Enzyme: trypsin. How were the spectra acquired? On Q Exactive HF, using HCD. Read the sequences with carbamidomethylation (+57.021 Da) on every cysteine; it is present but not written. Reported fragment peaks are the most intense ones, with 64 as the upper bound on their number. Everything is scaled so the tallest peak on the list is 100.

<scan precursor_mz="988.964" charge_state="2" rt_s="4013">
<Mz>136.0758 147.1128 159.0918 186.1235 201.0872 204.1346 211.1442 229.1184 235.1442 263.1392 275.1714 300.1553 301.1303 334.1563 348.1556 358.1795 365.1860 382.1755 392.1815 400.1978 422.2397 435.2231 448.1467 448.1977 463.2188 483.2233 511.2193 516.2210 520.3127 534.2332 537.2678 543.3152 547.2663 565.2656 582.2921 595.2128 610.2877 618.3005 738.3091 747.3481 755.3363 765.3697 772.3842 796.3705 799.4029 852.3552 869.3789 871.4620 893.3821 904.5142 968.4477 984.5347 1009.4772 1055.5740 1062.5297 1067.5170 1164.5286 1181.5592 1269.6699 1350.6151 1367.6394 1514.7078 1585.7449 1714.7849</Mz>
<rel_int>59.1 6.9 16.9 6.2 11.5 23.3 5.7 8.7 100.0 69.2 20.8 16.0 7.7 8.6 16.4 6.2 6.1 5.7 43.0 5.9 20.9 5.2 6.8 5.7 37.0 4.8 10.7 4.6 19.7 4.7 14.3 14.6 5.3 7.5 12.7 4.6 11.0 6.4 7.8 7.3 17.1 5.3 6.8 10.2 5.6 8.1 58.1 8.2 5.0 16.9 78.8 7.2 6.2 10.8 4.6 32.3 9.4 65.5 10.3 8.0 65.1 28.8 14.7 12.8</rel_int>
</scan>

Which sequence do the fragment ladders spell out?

Precursor m/z = 988.964, charge = 2+, neutral mass = 1975.913 Da.

Stepping through the y ions from the C-terminus, beginning from water plus a proton (19.018):
y1 147.1128: +128.0950 = K
y2 204.1346: +57.0218 = G
y3 275.1714: +71.0368 = A
y4 422.2397: +147.0683 = F
y5 537.2678: +115.0281 = D
y ion 755.3363: +218.0685 = a gap that could be A + M(+15.99), or M + S
y ion 869.3789: +114.0426 = N
y ion 968.4477: +99.0688 = V
y ion 1067.5170: +99.0693 = V
y ion 1181.5592: +114.0422 = N
y ion 1367.6394: +186.0802 = W
y ion 1514.7078: +147.0684 = F
y ion 1585.7449: +71.0371 = A
y ion 1714.7849: +129.0400 = E
Whole peptide (MH+) minus the last y ion: 262.14 = a gap that could be V + Y

b ladder, starting at 1.007 for a proton, read from the N-terminus:
b2 263.1392: +262.1319 = a gap that could be V + Y
b3 392.1815: +129.0423 = E
b4 463.2188: +71.0373 = A
b5 610.2877: +147.0689 = F
b6 796.3705: +186.0828 = W
b8 1009.4772: +213.1067 = a gap that could be G + R, or N + V

The steps fix {262.1319}EAFWNVVN{218.0685}DFAGK, where a mass stands for residues that they leave open.

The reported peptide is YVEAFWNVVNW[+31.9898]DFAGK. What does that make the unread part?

YV weighs 262.132, for the gap of 262.1319.
W[+31.9898] weighs 218.069, for the gap of 218.0685.
The peptide's calculated mass is 1975.910 Da.

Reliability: fairly high, 90%
Fragment matches: 136.08 (immonium Y) | 147.11 (y(1)) | 159.09 (immonium W) | 186.12 (y(2)-H2O) | 201.09 (internal EA) | 204.13 (y(2)) | 229.12 (internal VE) | 235.14 (a(2)) | 263.14 (b(2)) | 275.17 (y(3)) | 300.16 (internal VEA) | 301.13 (internal WN) | 334.16 (internal FW) | 348.16 (internal EAF) | 392.18 (b(3)) | 400.20 (internal WNV) | 422.24 (y(4)) | 435.22 (a(4)) | 448.15 (internal NW[+31.9898]D) | 448.20 (internal FWN) | 463.22 (b(4)) | 534.23 (internal EAFW) | 537.27 (y(5)) | 547.27 (internal FWNV) | 582.29 (a(5)) | 595.21 (internal NW[+31.9898]DF) | 610.29 (b(5)) | 738.31 (y(6)-NH3) | 755.34 (y(6)) | 796.37 (b(6)) | 852.36 (y(7)-NH3) | 869.38 (y(7)) | 893.38 (b(7)-NH3) | 968.45 (y(8)) | 1009.48 (b(8)) | 1067.52 (y(9)) | 1164.53 (y(10)-NH3) | 1181.56 (y(10)) | 1350.62 (y(11)-NH3) | 1367.64 (y(11)) | 1514.71 (y(12)) | 1585.74 (y(13)) | 1714.78 (y(14))